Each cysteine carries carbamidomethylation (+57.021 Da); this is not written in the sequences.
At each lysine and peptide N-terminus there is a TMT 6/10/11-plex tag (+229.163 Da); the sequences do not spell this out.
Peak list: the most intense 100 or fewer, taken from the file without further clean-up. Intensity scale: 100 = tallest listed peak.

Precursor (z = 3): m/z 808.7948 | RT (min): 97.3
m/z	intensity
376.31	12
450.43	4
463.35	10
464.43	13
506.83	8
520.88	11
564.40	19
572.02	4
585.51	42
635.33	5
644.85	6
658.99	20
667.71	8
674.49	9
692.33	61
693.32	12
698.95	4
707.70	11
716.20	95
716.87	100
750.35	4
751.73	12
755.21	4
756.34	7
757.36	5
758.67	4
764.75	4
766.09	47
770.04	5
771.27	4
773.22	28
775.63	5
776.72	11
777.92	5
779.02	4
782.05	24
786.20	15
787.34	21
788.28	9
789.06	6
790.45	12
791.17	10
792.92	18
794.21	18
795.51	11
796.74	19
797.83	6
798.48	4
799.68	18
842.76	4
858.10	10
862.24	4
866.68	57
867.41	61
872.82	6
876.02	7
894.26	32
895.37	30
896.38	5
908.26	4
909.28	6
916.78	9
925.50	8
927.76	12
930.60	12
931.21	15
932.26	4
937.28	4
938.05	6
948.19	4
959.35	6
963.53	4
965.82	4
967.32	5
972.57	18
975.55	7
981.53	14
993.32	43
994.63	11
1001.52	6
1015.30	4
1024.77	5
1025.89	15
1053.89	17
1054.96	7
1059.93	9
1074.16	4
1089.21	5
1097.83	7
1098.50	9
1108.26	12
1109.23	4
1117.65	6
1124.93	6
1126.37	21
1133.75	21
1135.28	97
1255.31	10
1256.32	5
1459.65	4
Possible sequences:
* SGPVKLEFDVSDGATSK 0.99
PTMs: only the fixed ones; Formula: C99[13C]12H181N22[15N]3O34; Theoretical neutral mass: 2423.3516 Da; Error: +4.5 ppm; Bond coverage: 12 of 16; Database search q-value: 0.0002; Precursor neutral mass: 2423.363 Da; Order not fixed by the main ion series: S1-G2, P3-K5, S11-D12
Peaks accounted for:
  376.31 y1
  463.35 y2
  564.40 y3
  635.33 y4
  692.33 y5
  894.26 y7
  993.32 y8
  1108.26 y9
  1025.89 y15^2
  464.43 b5^2
  520.88 b6^2
  585.51 b7^2
  658.99 b8^2
  716.87 b9^2
  766.09 b10^2
  867.41 b12^2
  931.21 b14^2
  981.53 b15^2
  858.10 b12-18^2
  972.57 b15-18^2
  927.76 y13^2 or b5
  693.32 y5 M+1
  1109.23 y9 M+1

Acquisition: Organism: Homo sapiens. Conditions of this sample: run type: fraction series; material: hiPSC-derived pancreatic endocrine cells and adult pancreatic islets (mixed in TMT pool); extract: basic pH reversed-phase peptide fraction. Proteins were cut into peptides with trypsin. Data were collected with CID fragmentation on Orbitrap Fusion. MS2 resolution: low (0.5 m/z tolerance).